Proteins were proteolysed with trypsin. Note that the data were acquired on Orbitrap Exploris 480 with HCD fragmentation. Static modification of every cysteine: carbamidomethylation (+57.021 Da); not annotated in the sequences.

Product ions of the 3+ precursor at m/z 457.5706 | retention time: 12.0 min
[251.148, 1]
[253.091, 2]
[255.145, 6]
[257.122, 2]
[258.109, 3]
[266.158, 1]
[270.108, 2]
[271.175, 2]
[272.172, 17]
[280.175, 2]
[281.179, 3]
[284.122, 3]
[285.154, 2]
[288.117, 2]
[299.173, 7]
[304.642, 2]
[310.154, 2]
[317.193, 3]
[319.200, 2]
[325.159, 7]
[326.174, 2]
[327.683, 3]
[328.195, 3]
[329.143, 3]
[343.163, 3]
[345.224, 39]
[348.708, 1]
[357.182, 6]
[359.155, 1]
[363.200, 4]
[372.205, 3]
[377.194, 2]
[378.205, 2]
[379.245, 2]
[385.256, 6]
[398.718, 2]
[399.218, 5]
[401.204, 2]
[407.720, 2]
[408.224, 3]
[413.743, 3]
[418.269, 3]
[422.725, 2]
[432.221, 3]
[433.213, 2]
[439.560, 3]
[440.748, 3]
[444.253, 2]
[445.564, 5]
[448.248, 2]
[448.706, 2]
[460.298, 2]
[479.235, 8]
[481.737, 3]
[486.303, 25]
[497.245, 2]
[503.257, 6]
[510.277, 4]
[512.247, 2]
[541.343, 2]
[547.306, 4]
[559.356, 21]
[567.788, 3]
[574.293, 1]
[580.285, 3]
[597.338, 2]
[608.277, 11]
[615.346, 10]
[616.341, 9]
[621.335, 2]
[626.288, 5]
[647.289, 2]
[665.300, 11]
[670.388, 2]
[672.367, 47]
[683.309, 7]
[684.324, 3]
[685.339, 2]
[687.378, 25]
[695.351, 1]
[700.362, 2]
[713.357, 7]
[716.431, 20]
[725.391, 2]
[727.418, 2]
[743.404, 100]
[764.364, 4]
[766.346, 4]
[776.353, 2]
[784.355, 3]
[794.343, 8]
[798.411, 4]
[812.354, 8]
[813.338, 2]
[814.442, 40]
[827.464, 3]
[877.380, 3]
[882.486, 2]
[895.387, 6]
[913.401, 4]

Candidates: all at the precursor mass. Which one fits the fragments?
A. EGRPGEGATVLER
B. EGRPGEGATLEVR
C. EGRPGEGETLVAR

Candidate C: EGRPGEGETLVAR. A count of matched b and y ions gives 4 for A, 4 for B and 8 for C.

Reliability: high
Fragment annotation: 270.108 = int. GET-H2O, 271.175 = y5-H2O^2+, 284.122 = int. PGE, 288.117 = int. GET, 304.642 = b6-H2O^2+, 325.159 = b3-H2O, 328.195 = y3-NH3, 345.224 = y3, 401.204 = int. GETL, 479.235 = b5-H2O, 497.245 = b5, 541.343 = y5-H2O, 559.356 = y5, 608.277 = b6-H2O, 621.335 = y12^2+, 626.288 = b6, 665.300 = b7-H2O, 670.388 = y6-H2O, 683.309 = b7, 784.355 = a8, 794.343 = b8-H2O, 812.354 = b8, 895.387 = b9-H2O, 913.401 = b9
Probably co-isolated: VQALADAAR (2+, m/z 457.76): 299.173 = b3, 317.193 = y3, 432.221 = y4, 503.257 = y5, 616.341 = y6, 687.378 = y7